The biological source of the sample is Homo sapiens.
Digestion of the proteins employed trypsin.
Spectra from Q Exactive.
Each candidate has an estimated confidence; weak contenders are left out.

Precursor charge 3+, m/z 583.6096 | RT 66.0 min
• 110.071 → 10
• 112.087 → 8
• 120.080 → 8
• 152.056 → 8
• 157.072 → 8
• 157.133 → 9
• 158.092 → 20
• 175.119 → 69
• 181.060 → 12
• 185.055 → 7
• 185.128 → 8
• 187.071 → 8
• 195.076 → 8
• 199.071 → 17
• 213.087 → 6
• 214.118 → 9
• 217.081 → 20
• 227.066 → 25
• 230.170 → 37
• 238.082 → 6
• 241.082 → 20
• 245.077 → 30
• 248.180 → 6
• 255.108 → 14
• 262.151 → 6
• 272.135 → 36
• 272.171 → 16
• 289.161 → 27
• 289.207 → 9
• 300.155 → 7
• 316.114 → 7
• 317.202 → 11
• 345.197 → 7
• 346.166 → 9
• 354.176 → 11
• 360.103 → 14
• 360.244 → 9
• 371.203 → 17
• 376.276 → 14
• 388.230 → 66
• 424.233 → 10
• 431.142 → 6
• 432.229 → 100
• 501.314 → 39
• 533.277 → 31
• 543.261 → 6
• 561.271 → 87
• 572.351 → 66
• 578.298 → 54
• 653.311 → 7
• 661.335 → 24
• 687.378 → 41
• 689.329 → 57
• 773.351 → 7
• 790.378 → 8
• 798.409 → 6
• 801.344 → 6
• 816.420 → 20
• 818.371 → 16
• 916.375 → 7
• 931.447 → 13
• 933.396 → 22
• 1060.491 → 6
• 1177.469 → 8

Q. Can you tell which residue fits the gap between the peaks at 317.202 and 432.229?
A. Gap 115.027: aspartate (D), residue mass 115.027.

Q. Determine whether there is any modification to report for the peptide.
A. Yes, it carries a TMT 6/10/11-plex tag on the N-terminus.

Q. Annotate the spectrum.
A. 175.119 = y1, 289.161 = y2, 388.230 = y3, 501.314 = y4, 572.351 = y5, 687.378 = y6, 816.420 = y7, 931.447 = y8, 1060.491 = y9, 317.202 = b1, 432.229 = b2, 561.271 = b3, 689.329 = b4, 818.371 = b5, 933.396 = b6, 1177.469 = b8, 158.092 = y1-NH3, 272.135 = y2-NH3, 371.203 = y3-NH3, 798.409 = y7-H2O, 543.261 = b3-H2O, 801.344 = b5-NH3, 916.375 = b6-NH3, 289.207 = a1, 533.277 = a3, 661.335 = a4, 790.378 = a5, 157.133 = int(AI-CO), 185.128 = int(AI), 187.071 = int(DA), 214.118 = int(VN), 217.081 = int(DE-CO), 227.066 = int(DE-H2O), 245.077 = int(DE), 300.155 = int(DAI), 316.114 = int(EDA), 360.103 = int(DED), 431.142 = int(DEDA), 112.087 = Imm-R-NH3, 230.170 = tag ion

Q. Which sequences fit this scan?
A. [+229.1629]-SDEQEDEDAIVNR [almost certain]

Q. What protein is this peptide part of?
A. Limb region 1 protein homolog (LMBR1, Q8WVP7), residues 46 to 58.

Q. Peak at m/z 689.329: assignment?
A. The peak at m/z 689.329 is b4: the first 4 residues (SDEQ), charge 1+.